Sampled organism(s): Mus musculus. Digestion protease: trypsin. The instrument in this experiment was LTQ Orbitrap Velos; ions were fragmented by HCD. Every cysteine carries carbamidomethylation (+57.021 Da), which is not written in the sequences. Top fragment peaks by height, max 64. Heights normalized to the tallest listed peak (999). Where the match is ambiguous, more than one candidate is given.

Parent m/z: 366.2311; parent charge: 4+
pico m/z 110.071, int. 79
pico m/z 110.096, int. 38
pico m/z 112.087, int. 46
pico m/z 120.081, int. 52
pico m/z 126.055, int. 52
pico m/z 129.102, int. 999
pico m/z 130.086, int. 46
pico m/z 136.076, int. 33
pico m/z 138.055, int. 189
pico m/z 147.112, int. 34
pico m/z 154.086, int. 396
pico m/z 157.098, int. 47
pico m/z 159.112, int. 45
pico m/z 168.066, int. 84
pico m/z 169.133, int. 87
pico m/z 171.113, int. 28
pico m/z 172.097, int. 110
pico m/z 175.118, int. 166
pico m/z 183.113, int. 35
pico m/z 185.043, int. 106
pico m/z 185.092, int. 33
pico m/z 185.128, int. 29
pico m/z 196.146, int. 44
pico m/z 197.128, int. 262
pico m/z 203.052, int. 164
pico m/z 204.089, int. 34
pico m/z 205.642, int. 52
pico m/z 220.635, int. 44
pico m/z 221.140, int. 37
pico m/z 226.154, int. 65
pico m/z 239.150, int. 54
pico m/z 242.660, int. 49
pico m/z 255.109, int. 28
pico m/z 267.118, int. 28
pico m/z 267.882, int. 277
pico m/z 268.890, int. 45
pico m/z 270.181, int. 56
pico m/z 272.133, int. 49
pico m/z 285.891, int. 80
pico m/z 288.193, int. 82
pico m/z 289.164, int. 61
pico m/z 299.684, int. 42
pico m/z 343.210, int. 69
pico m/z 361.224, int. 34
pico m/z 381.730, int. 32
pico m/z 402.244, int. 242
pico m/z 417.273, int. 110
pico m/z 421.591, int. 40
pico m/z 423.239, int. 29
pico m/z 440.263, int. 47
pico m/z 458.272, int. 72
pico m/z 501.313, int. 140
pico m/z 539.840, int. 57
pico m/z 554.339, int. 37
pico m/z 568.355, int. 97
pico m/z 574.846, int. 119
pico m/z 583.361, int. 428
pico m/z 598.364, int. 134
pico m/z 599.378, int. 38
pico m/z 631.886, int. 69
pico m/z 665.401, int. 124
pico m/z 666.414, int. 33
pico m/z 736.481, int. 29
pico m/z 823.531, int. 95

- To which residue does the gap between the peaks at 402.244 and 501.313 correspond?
  Observed 99.069, residue mass 99.068, matched to valine (V).

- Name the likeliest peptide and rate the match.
  AKPSVRPKPVLNR
Reliability: 99%

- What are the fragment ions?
  y1 at 175.118, y2 at 289.164, y3 at 402.244, y4 at 501.313, y5 at 598.364, y5²⁺ at 299.684, y9²⁺ at 539.840, y10²⁺ at 583.361, y11²⁺ at 631.886, y11³⁺ at 421.591, y2-NH3 at 272.133, y10-NH3²⁺ at 574.846, b2-NH3 at 183.113, int(SVR) at 343.210, int(PSVR) at 440.263, imm(R-NH3) at 112.087